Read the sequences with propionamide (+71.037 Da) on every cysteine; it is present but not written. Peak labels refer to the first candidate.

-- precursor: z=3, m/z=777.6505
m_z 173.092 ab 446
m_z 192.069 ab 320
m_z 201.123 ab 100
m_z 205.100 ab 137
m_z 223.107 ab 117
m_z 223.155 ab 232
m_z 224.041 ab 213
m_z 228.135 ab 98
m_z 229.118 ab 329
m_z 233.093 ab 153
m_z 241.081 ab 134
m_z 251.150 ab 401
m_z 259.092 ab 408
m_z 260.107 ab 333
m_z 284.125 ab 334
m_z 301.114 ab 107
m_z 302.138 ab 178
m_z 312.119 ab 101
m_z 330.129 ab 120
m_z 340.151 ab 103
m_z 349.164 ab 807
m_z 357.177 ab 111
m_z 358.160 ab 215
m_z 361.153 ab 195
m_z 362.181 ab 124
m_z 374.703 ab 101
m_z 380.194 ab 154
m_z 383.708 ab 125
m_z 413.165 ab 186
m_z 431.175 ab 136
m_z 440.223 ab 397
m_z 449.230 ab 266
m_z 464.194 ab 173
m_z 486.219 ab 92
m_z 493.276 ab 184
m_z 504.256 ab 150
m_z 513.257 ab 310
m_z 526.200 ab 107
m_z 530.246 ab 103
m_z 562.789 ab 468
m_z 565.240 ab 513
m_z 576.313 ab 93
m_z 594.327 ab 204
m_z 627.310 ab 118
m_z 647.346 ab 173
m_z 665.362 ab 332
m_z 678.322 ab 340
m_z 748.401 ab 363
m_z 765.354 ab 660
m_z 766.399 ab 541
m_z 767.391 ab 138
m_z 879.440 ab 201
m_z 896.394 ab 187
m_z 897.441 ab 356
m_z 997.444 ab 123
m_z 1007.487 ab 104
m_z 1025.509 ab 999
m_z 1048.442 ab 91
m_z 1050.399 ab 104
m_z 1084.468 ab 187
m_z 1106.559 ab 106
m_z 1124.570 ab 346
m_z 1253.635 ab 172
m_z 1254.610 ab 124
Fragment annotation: 349.16 = y2 +CR, 464.19 = y3 +D, 565.24 = y4 +T, 678.32 = y5 +I, 765.35 = y6 +S, 301.11 = b3 +N[Deamidated]GQ, 1050.40 = b9-H2O
Candidate sequences:
1) N[Deamidated]GQTNCYQSYSTM[Oxidation]SITDCR [likely]
2) NGQ[Deamidated]TNCYQSYSTM[Oxidation]SITDCR [unlikely]
Positional isomers that this scan does not fully resolve.
Protein's organism: Bos taurus
Precursor neutral mass: 2329.930 Da

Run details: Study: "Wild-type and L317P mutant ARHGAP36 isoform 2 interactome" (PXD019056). Sampled organism(s): Mus musculus. Experimental condition: strain: NIH-3T3; material: fibroblast cells; treatment: retroviral transduction of ARHGAP36-LAP; time: 24 hours after transduction; medium: DMEM with 10% calf serum; extract: LAP tandem affinity purification (anti-GFP and S-protein beads), on-bead digest. Protease for the digest: trypsin.